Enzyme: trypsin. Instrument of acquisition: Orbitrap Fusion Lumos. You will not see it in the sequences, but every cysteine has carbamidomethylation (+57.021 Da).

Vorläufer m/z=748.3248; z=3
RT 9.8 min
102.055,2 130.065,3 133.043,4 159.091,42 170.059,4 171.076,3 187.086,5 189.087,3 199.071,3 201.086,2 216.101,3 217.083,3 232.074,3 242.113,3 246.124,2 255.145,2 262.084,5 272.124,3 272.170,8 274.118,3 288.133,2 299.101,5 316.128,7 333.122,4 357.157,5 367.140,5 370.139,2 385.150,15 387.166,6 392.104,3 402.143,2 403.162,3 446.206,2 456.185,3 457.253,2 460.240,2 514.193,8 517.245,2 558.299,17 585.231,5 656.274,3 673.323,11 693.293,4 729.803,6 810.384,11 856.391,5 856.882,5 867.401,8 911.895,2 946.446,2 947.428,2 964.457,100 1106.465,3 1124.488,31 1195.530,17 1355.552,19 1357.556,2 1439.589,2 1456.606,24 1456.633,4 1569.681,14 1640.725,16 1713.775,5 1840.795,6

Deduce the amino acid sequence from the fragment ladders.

The precursor at m/z 748.3248 with charge 3+ has a neutral mass of 2241.953 Da.

Stepping through the y ions from the C-terminus, beginning from water plus a proton (19.018):
y2 272.170: +253.152 = possibly P + R (order not shown)
y4 457.253: +185.083 = possibly A + N, or G + Q (order not shown)
y5 558.299: +101.046 = T
y6 673.323: +115.024 = D
y7 810.384: +137.061 = H
y8 867.401: +57.017 = G
y9 964.457: +97.056 = P
y10 1124.488: +160.031 = C(+57.02)
y11 1195.530: +71.042 = A
y12 1355.552: +160.022 = C(+57.02)
y13 1456.606: +101.054 = T
y14 1569.681: +113.075 = L/I
y15 1640.725: +71.044 = A
y17 1840.795: +200.070 = possibly A + E (order not shown)
Subtracting the last y ion from MH+: 402.16 = an open gap

The b-ion series, read from the N-terminus, with a start of 1.007 (one proton):
b2 217.083: +216.076 = possibly D + T, or E + S (order not shown)
b3 403.162: +186.079 = W

The steps fix {216.076}W{200.070}ALTCACPGHDT{185.083}{253.152}, where a mass stands for residues that they leave open. L stands for leucine or isoleucine, which have the same mass.

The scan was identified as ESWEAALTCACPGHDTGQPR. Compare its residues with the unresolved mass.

Gap 216.076 -> ES (216.075)
Gap 200.070 -> EA (200.080)
Gap 185.083 -> GQ (185.080)
Gap 253.152 -> PR (253.154)
Whole peptide: calculated 2241.953 Da, measured 2241.953.

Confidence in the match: 0.99
Peaks accounted for: 102.055: a1 | 133.043: imm C(cam) | 159.091: imm W | 189.087: a2 | 199.071: b2-18 | 201.086: EA internal | 217.083: b2 | 232.074: CA internal | 246.124: SW-28 internal | 255.145: y2-17 | 262.084: TC internal | 272.124: EAA internal | 272.170: y2 | 274.118: SW internal | 288.133: WE-28 internal | 316.128: WE internal | 333.122: TCA internal | 385.150: b3-18 | 387.166: WEA internal | 392.104: CAC internal | 403.162: b3 | 446.206: ALTC internal | 457.253: y4 | 514.193: b4-18 | 558.299: y5 | 585.231: b5-18 | 656.274: b6-18 | 673.323: y6 | 810.384: y7 | 856.391: y16^2 | 867.401: y8 | 911.895: y17-18^2 | 946.446: y9-18 | 947.428: y9-17 | 964.457: y9 | 1106.465: y10-18 | 1124.488: y10 | 1195.530: y11 | 1355.552: y12 | 1439.589: y13-17 | 1456.606: y13 | 1569.681: y14 | 1640.725: y15 | 1840.795: y17